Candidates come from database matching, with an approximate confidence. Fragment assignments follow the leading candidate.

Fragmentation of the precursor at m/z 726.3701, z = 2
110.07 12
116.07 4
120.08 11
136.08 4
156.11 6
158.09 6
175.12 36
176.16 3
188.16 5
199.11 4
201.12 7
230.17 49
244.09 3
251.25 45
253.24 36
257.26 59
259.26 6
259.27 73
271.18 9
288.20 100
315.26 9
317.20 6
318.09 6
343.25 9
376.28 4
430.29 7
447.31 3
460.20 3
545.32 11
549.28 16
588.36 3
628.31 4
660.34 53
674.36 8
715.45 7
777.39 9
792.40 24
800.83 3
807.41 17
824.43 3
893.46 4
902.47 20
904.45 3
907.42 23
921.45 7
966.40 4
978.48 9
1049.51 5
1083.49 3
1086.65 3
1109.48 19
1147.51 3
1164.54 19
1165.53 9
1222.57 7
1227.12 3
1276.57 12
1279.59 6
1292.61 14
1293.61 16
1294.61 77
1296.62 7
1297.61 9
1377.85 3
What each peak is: 175.12 (y1) | 288.20 (y2) | 792.40 (y7) | 907.42 (y8) | 1109.48 (y10) | 343.25 (b1) | 430.29 (b2) | 545.32 (b3) | 660.34 (b4) | 807.41 (b5) | 921.45 (b6) | 978.48 (b7) | 1049.51 (b8) | 1164.54 (b9) | 158.09 (y1-NH3) | 271.18 (y2-NH3) | 628.31 (y6-NH3) | 1147.51 (b9-NH3) | 315.26 (a1) | 893.46 (a6) | 244.09 (internal GAD) | 318.09 (internal SDD) | 120.08 (immonium F) | 230.17 (whole tag)
Match: [TMT6plex]-LSDDFNGADLR
Match confidence: firm
Modified residues: a TMT 6/10/11-plex tag on the N-terminus
Calculated monoisotopic mass: 1450.7255 Da
Precursor error: +0.1 ppm
Matched intensity: 46%
Measured neutral mass: 1450.726 Da
Order taken from the database: none

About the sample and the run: The material is from Mytilus galloprovincialis. Sample conditions: run type: fraction series; material: gills; mixed conditions: control, solvent control (acetone) and TDCPP 10 µg/L at 7 and 28 days; extract: high pH reversed-phase peptide fraction; fraction: fraction 2. Cleaved with trypsin. Instrument: LTQ Orbitrap Elite.